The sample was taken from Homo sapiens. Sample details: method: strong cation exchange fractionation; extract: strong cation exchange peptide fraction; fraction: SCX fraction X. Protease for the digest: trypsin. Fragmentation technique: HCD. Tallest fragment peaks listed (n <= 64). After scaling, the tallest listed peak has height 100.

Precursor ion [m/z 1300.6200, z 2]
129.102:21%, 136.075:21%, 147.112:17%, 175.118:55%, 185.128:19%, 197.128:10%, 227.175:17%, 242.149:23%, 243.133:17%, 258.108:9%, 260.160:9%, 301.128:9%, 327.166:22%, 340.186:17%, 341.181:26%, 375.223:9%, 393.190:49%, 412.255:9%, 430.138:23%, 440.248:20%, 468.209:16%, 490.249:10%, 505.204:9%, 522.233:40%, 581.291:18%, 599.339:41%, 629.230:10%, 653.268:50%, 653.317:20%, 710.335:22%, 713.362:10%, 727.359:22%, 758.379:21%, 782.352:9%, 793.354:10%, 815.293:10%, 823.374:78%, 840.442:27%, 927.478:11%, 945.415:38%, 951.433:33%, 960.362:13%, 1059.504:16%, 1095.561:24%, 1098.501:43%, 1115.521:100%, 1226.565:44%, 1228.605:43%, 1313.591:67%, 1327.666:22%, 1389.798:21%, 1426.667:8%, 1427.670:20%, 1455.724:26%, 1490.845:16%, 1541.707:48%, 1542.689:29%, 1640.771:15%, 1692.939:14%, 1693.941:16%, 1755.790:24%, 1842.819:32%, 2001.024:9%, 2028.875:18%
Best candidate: IASSVNWSDVDLSQFQGLMESMR
Estimated confidence: fairly high, 90%
Other candidates: none
PTMs: none; Elemental formula: C111H174N30O38S2; Calculated monoisotopic mass: 2599.2047 Da; Error: +8.0 ppm; Species: Homo sapiens; Observed mass: 2599.225 Da
Ions assigned: 175.118 [y1]; 185.128 [b2]; 301.128 [internal-NW]; 341.181 [b4-H2O]; 393.190 [y3]; 440.248 [b5-H2O]; 505.204 [y4-NH3]; 522.233 [y4]; 653.268 [y5]; 758.379 [b7]; 823.374 [y7]; 951.433 [y8]; 1059.504 [b10]; 1098.501 [y9]; 1226.565 [y10]; 1313.591 [y11]; 1426.667 [y12]; 1541.707 [y13]; 1640.771 [y14]; 1755.790 [y15]; 1842.819 [y16]; 2028.875 [y17]